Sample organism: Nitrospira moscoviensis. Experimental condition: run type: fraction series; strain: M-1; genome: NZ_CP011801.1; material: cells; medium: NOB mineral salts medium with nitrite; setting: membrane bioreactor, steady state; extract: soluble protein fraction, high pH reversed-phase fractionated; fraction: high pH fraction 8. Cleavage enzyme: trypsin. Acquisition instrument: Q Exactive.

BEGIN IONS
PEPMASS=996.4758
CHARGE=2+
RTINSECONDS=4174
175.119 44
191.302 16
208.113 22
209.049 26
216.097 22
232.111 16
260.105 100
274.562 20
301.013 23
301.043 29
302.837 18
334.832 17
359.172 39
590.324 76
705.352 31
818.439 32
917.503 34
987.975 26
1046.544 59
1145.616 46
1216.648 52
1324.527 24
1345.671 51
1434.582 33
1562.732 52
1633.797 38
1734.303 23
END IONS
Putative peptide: VC[+57.0215]VAGC[+57.0215]EAVEVIDSQTVR
Conf.: near certain
Next best: none found
PTMs: carbamidomethylation on C2 and carbamidomethylation on C6
Calculated mass: 1990.9452 Da
Error: -4.1 ppm
Backbone bonds with an ion: 11 of 17
Organism: Nitrospira moscoviensis
Precursor neutral mass: 1990.937 Da
Order taken from the database: V1-C2, G5-E7, S14-V17
Peaks accounted for: 175.119 (y1+); 216.097 (internal-SQ); 232.111 (a2+); 260.105 (b2+); 359.172 (b3+); 590.324 (y5+); 705.352 (y6+); 818.439 (y7+); 917.503 (y8+); 987.975 (prec-NH3++); 1046.544 (y9+); 1145.616 (y10+); 1216.648 (y11+); 1562.732 (y14+); 1633.797 (y15+)